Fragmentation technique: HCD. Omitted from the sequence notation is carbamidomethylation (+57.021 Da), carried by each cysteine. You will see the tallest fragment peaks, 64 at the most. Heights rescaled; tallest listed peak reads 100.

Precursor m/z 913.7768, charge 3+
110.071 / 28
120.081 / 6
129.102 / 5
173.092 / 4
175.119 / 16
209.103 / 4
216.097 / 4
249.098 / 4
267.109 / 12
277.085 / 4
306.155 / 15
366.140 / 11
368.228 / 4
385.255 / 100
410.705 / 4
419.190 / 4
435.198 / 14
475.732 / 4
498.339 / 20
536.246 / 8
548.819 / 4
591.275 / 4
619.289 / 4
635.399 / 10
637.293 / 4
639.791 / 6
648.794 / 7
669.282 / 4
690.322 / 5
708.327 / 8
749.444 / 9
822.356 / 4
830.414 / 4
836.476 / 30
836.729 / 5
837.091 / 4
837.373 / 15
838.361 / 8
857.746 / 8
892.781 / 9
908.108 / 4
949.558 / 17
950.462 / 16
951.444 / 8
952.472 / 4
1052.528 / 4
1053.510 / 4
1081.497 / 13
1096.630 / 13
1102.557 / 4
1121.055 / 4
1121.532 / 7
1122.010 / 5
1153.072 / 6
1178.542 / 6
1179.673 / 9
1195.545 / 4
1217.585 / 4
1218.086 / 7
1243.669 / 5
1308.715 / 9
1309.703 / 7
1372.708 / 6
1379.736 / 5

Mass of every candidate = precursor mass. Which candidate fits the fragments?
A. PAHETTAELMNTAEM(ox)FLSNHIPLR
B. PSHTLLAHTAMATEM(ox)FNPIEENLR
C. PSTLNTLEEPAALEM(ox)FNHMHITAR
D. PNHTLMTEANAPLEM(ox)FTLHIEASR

A

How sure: 0.99
Fragment matches: immonium H = 110.071; immonium F = 120.081; int TA = 173.092; y1 = 175.119; int AH = 209.103; int NT = 216.097; int HE-H2O = 249.098; int HE = 267.109; int EM(ox) = 277.085; b3 = 306.155; y3-NH3 = 368.228; y3 = 385.255; b8++ = 419.190; b4 = 435.198; b9++ = 475.732; y4 = 498.339; b5 = 536.246; y9++ = 548.819; b6-H2O = 619.289; y5 = 635.399; b6 = 637.293; b12-H2O++ = 639.791; b12++ = 648.794; b7-H2O = 690.322; b7 = 708.327; y6 = 749.444; b15++ = 822.356; y7 = 836.476; b8 = 837.373; y22+++ = 857.746; precursor-NH3+++ = 908.108; y8 = 949.558; b9 = 950.462; a10 = 1053.510; b10 = 1081.497; y9 = 1096.630; y19++ = 1102.557; y20++ = 1153.072; b11 = 1195.545; y21++ = 1217.585; y21++ 13C = 1218.086; y10 = 1243.669; y11 = 1372.708; y12-CH4SO = 1379.736